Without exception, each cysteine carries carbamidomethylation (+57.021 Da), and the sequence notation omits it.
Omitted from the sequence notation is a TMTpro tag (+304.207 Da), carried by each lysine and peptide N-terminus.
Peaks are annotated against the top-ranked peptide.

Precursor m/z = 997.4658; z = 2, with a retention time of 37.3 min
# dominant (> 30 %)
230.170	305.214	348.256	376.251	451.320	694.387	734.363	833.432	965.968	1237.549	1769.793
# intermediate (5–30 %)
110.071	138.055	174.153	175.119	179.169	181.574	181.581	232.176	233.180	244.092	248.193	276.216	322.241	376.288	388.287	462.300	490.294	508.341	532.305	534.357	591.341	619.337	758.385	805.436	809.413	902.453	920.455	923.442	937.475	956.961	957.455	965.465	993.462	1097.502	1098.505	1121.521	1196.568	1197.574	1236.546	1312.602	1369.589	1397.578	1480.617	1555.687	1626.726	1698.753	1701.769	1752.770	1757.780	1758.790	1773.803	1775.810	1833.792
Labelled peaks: 451.320 y1 | 758.385 y3 | 376.251 b1 | 490.294 b2 | 619.337 b3 | 734.363 b4 | 833.432 b5 | 993.462 b6 | 1121.521 b7 | 1236.546 b8 | 534.357 y2-64 | 694.387 y3-64 | 809.413 y4-64 | 937.475 y5-64 | 1097.502 y6-64 | 1196.568 y7-64 | 348.256 a1 | 462.300 a2 | 591.341 a3 | 805.436 a5 | 965.465 a6 | 305.214 tag ion | 1098.505 y6-64 isotope | 1197.574 y7-64 isotope
Top hit: ANEDVCQDCM[+15.9949]K
ID confidence: almost certain, 99%
Mods: oxidation on M10 | Formula: C67[13C]14H134N18[15N]4O29S3 | Calculated monoisotopic mass: 1992.9200 Da | Precursor mass error: -1.5 ppm | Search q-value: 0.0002 | From protein: Prosaposin (Psap, Q61207) | Taxon: Mus musculus

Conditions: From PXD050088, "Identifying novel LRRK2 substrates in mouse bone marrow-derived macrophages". Sample origin: Mus musculus. Conditions of this sample: material: bone marrow-derived macrophages. Proteins were digested with trypsin. Instrument: Orbitrap Eclipse (fragmentation by HCD).